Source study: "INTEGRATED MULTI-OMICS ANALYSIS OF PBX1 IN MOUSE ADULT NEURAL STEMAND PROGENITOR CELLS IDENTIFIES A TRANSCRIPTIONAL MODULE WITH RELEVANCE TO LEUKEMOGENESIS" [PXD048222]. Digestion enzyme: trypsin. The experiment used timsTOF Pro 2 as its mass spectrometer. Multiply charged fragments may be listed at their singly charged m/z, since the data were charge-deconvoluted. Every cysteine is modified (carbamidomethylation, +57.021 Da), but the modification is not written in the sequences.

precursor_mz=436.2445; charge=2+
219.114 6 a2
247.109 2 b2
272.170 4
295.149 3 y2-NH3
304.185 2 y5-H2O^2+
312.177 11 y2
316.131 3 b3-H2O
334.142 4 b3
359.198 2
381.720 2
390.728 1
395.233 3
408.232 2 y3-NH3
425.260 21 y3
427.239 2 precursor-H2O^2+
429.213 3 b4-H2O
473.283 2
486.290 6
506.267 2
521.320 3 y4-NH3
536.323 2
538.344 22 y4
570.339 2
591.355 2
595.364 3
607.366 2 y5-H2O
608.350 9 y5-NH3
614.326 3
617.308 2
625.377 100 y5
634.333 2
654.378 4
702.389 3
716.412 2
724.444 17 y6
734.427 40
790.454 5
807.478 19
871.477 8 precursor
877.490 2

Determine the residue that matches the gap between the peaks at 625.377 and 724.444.
Difference 99.067, in line with valine (V) (residue mass 99.068).

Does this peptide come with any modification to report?
Yes. To be listed: oxidation on M1.

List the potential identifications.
{"M(ox)VSIIHR": "secure"}